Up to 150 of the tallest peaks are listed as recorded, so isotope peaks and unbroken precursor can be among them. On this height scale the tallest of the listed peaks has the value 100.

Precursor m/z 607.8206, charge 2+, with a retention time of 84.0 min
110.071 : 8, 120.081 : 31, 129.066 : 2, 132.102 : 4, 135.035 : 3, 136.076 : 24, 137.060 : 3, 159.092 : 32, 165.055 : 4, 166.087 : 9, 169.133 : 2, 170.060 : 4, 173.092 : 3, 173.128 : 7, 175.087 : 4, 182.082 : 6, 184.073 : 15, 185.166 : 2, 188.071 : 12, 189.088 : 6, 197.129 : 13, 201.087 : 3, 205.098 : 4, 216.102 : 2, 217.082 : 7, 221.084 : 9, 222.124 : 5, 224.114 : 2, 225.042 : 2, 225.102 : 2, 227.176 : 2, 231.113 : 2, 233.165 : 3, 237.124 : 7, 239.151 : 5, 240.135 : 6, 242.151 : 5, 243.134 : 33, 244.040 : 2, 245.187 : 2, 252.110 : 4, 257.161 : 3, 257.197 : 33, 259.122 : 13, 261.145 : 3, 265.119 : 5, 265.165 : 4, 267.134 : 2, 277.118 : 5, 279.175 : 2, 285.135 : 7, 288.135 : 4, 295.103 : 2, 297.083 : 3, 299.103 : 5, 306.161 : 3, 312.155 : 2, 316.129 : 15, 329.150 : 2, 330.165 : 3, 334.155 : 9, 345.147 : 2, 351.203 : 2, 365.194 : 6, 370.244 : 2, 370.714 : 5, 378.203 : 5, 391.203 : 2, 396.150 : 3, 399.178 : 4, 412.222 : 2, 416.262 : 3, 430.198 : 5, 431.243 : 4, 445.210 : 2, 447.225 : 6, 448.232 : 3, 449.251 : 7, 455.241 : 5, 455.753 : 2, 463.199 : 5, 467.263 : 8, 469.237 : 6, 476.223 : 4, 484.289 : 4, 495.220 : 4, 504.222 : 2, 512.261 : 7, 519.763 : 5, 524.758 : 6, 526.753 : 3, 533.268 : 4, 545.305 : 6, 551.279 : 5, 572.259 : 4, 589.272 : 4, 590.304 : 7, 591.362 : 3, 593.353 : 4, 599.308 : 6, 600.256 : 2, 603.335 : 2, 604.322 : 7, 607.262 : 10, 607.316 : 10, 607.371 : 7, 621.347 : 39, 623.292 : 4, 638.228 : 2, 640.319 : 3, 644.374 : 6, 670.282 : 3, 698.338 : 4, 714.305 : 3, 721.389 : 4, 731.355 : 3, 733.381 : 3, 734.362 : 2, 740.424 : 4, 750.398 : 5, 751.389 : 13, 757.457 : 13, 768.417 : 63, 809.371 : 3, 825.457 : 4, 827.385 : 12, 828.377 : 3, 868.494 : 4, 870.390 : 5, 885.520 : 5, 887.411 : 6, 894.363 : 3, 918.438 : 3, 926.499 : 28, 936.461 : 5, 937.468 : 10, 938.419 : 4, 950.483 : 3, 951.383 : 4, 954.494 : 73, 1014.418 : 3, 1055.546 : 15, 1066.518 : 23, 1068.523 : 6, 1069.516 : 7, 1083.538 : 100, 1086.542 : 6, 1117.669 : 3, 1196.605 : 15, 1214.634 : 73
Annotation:
mz,ion
132.102,y1 +I
261.145,y2 +E
447.225,y3 +W
731.355,y5 +HF
1086.542,y8 +QLN
257.161,b2 +KQ
370.244,b3 +L
484.289,b4 +N
621.347,b5 +H
768.417,b6 +F
954.494,b7 +W
1083.538,b8 +E
243.134,y2-18
827.385,y6-18
828.377,y6-17
1068.523,y8-18
1069.516,y8-17
239.151,b2-18
240.135,b2-17
467.263,b4-17
603.335,b5-18
604.322,b5-17
751.389,b6-17
937.468,b7-17
469.237,b7-17^2
1066.518,b8-17
533.268,b8-18^2
593.353,a5
740.424,a6
926.499,a7
1055.546,a8
599.308,precursor-17^2
1214.634,precursor
224.114,internal-NH-28
242.151,internal-QL
252.110,internal-NH
285.135,internal-HF
288.135,internal-WE-28
306.161,internal-FW-28
316.129,internal-WE
334.155,internal-FW
365.194,internal-LNH
399.178,internal-NHF
463.199,internal-FWE
512.261,internal-LNHF
600.256,internal-HFWE
110.071,immonium H
120.081,immonium F
159.092,immonium W
448.232,y3 iso1
Call: KQLNHFWEI, very strong
Calculated monoisotopic mass: 1213.6244 Da
Explained intensity: 59%
Cleavages seen: 8 of 8
Source protein: X-ray repair cross-complementing protein 5 (XRCC5, P13010)
Neutral mass: 1213.627 Da

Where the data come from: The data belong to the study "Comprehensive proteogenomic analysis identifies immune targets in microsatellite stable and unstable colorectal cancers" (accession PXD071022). The origin of the sample is Homo sapiens. Was there a digestion step? No, the peptides were measured without protease treatment. The mass spectrometer used for acquisition was Orbitrap Ascend.